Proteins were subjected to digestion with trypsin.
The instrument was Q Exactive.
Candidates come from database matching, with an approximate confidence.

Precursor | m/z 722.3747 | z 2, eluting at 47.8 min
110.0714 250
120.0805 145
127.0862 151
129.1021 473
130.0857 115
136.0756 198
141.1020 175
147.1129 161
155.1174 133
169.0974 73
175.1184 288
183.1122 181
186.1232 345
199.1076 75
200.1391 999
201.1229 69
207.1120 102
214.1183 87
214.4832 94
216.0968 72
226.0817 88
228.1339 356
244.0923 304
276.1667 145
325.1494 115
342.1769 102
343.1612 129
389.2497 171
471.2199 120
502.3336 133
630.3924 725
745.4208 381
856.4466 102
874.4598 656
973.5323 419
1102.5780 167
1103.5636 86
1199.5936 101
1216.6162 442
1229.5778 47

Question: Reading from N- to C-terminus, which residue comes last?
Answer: R, that is, arginine.

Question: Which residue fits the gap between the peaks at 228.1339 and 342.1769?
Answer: The spacing comes out at 114.0430. That corresponds to asparagine (N), residue mass 114.0429.

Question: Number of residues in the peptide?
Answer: The peptide has 12 residues.

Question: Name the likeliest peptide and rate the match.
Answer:
  NINEVEN[Deamidated]QILTR	98%

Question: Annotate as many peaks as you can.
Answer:
200.14: a(2)
630.39: y(5)
874.46: y(7)
1216.62: y(10)
973.53: y(8)
745.42: y(6)
228.13: b(2)
244.09: int. NE
175.12: y(1)
389.25: y(3)
1102.58: y(9)
276.17: y(2)
502.33: y(4)
343.16: int. NEV
471.22: b(4)
325.15: b(3)-NH3
856.45: y(7)-H2O
342.18: b(3)
1199.59: y(10)-NH3
226.08: int. NE-H2O
216.10: int. NE-CO

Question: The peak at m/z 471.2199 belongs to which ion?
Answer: m/z 471.2199 is labelled b(4), which refers to the first 4 residues (NINE), charge 1+.